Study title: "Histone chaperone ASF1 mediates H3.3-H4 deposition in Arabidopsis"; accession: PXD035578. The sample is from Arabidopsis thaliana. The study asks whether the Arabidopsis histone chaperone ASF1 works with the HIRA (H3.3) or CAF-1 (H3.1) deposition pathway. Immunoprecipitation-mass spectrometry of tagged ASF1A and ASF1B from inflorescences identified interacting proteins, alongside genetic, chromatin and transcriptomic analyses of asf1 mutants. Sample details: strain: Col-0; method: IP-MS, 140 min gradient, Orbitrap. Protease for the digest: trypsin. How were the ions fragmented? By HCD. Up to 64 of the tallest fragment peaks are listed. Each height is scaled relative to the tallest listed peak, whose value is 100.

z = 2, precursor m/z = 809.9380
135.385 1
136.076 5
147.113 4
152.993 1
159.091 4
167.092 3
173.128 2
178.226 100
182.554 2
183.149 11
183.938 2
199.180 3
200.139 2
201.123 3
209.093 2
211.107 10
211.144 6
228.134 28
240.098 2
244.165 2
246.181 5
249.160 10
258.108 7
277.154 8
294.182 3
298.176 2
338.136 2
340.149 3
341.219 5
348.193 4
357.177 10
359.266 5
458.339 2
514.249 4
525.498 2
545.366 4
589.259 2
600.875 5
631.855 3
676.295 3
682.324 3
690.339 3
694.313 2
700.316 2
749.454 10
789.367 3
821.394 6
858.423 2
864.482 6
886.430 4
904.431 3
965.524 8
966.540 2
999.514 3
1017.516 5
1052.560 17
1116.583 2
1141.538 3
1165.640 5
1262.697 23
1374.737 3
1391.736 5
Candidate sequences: {"VQEPLSTDGFSVIVK": "confident"}
Mods: none | Formula: C73H119N17O24 | Mass error: +0.0 ppm | Matched intensity: 39% | Backbone bonds with an ion: 12 of 14 | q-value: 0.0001 | Neutral mass: 1617.861 Da
Marked peaks: y(1) = 147.113; a(2) = 200.139; b(2)-NH3 = 211.107; b(2) = 228.134; y(2) = 246.181; internal PLS = 298.176; b(3)-NH3 = 340.149; b(3) = 357.177; y(3) = 359.266; y(4) = 458.339; internal PLSTD = 514.249; y(5) = 545.366; y(12)++ = 631.855; y(7) = 749.454; y(8) = 864.482; y(9) = 965.524; y(10) = 1052.560; y(11) = 1165.640; y(12) = 1262.697; y(13) = 1391.736